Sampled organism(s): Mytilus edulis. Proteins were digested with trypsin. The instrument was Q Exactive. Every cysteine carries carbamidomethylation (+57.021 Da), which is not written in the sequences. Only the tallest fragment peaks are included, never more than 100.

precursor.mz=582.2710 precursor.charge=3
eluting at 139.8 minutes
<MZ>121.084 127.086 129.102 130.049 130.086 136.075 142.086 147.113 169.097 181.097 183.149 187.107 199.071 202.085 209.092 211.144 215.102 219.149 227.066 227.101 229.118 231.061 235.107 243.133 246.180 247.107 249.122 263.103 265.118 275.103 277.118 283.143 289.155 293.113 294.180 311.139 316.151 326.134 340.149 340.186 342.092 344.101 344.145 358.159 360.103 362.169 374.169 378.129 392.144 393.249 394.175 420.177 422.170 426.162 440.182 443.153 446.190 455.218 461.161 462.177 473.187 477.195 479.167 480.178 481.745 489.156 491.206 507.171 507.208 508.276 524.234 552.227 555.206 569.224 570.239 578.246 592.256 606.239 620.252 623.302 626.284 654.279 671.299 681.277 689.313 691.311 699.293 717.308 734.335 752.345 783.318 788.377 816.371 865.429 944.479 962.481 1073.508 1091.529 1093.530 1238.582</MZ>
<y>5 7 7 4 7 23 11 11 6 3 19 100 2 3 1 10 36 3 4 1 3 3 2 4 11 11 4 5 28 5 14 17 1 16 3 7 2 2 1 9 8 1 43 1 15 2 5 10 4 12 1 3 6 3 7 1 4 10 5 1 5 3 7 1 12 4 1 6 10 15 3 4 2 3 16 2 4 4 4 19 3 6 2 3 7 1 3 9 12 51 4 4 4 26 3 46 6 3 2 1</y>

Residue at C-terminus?
K (lysine).

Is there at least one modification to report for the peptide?
Negative.

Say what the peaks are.
187.11 [a2], 752.35 [y6], 962.48 [y8], 344.15 [b3], 215.10 [b2], 265.12 [internal-EY-CO], 865.43 [y7], 136.08 [immonium Y], 623.30 [y5], 183.15 [internal-PL-CO], 283.14 [internal-YF-CO], 570.24 [internal-PLEDD], 293.11 [internal-EY], 360.10 [internal-EDD], 508.28 [y4], 277.12 [internal-FE], 481.75 [y8^2], 393.25 [y3], 734.34 [y6-H2O], 246.18 [y2], 147.11 [y1], 507.21 [b4], 378.13 [internal-DDF], 211.14 [internal-PL], 717.31 [internal-PLEDDF], 340.19 [internal-EPL], 342.09 [internal-EDD-H2O], 130.09 [y1-NH3], 311.14 [internal-YF], 129.10 [y1-H2O], 440.18 [internal-EYF], 422.17 [internal-EYF-H2O], 1073.51 [y9-H2O], 654.28 [b5], 507.17 [internal-EDDF], 263.10 [internal-DF], 374.17 [internal-FEP], 473.19 [internal-LEDD], 275.10 [internal-EY-H2O], 783.32 [b6], 249.12 [internal-FE-CO], 243.13 [internal-LE], 944.48 [y8-H2O], 477.20 [internal-DDFV], 229.12 [internal-VE], 1091.53 [y9], 231.06 [internal-DD], 626.28 [a5], 569.22 [internal-EYFE], 235.11 [internal-DF-CO], 316.15 [a3], 362.17 [internal-DFV], 326.13 [b3-H2O], 1238.58 [y10], 209.09 [internal-EP-H2O], 227.10 [internal-EP], 340.15 [internal-LED-H2O], 358.16 [internal-LED]

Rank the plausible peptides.
#1 DVEYFEPLEDDFVK (confidence 99%)

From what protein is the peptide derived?
Galectin domain-containing protein (MEDL_66897, A0A8S3VNS3), residues 308 to 321; the same sequence is also encoded elsewhere (other genes: 1).

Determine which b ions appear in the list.
b2, b3, b4, b5 and b6.

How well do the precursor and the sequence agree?
The deviation from the calculated m/z of 582.2699 is +1.8 ppm.

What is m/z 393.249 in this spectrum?
The peak at m/z 393.249 is y3: the last 3 residues (FVK), charge 1+.